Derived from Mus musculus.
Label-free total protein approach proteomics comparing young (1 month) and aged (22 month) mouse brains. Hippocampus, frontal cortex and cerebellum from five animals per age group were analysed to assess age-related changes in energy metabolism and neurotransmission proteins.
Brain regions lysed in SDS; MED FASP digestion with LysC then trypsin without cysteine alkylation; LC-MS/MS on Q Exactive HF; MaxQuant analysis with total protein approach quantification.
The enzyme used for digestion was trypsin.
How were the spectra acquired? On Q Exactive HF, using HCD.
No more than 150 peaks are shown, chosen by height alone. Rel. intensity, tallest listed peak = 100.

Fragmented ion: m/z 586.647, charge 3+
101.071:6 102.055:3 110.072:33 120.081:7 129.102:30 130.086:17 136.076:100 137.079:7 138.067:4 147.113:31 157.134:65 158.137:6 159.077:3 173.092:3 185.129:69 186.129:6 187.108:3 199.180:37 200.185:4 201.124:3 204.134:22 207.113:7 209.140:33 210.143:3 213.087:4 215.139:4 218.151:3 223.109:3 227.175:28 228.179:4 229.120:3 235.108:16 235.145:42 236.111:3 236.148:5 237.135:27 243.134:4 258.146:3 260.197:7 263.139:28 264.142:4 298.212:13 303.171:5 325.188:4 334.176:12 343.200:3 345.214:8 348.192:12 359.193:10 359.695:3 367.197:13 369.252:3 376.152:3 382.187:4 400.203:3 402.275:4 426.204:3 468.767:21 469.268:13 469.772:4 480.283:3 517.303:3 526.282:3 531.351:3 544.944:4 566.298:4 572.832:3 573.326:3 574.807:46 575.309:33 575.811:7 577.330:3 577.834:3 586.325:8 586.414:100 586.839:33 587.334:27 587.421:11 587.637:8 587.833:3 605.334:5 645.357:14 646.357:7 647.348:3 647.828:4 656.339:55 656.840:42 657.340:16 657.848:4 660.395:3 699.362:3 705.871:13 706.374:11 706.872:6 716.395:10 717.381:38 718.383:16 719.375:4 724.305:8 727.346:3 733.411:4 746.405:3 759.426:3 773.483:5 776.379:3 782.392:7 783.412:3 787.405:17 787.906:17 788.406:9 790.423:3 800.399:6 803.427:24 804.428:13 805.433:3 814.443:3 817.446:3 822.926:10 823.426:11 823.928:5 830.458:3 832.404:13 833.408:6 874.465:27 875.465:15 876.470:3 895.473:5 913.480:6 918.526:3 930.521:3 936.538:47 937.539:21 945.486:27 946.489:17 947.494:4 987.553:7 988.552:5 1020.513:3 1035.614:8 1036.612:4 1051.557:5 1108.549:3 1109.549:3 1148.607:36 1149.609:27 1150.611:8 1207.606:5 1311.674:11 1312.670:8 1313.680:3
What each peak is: 147.113 is y1+, 204.134 is y2+, 367.197 is y3+, 480.283 is y4+, 468.767 is y8++, 1051.557 is y9+, 526.282 is y9++, 1148.607 is y10+, 574.807 is y10++, 1311.674 is y11+, 656.339 is y11++, 705.871 is y12++, 787.405 is y13++, 822.926 is y14++, 185.129 is b2+, 348.192 is b3+, 1207.606 is b10+, 129.102 is y1-H2O+, 130.086 is y1-NH3+, 187.108 is y2-NH3+, 918.526 is y8-H2O+, 566.298 is y10-NH3++, 647.828 is y11-NH3++, 157.134 is a2+, 173.092 is internal-TA, 207.113 is internal-AY-CO, 213.087 is internal-PD, 235.108 is internal-AY, 235.145 is internal-YV-CO, 263.139 is internal-YV, 334.176 is internal-AYV, 376.152 is internal-YPD, 426.204 is internal-YVY, 101.071 is Q immonium, 136.076 is Y immonium, 137.079 is Y immonium 13C, 158.137 is a2+ 13C, 236.111 is internal-AY 13C, 236.148 is internal-YV-CO 13C, 264.142 is internal-YV 13C, 469.268 is y8++ 13C, 469.772 is y8++ 13C2, 575.309 is y10++ 13C, 575.811 is y10++ 13C2, 656.840 is y11++ 13C, 657.340 is y11++ 13C2, 706.374 is y12++ 13C, 706.872 is y12++ 13C2, 787.906 is y13++ 13C, 788.406 is y13++ 13C2, 823.426 is y14++ 13C, 823.928 is y14++ 13C2, 1149.609 is y10+ 13C, 1150.611 is y10+ 13C2, 1312.670 is y11+ 13C, 1313.680 is y11+ 13C2
First choice: IAYVYPDQRTALYGK - almost certain
Calculated monoisotopic mass: 1756.9148 Da; Intensity explained: 51%; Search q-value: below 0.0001; Protein: Histone-lysine N-methyltransferase SETD7 (Setd7, Q8VHL1); Residues the ladder does not order: Q8-T10
Apparently also in the isolation window: LLLDPSSTPTK [z=2] - 227.175 is b2+, 345.214 is y3+, 717.381 is y7+, 832.404 is y8+, 945.486 is y9+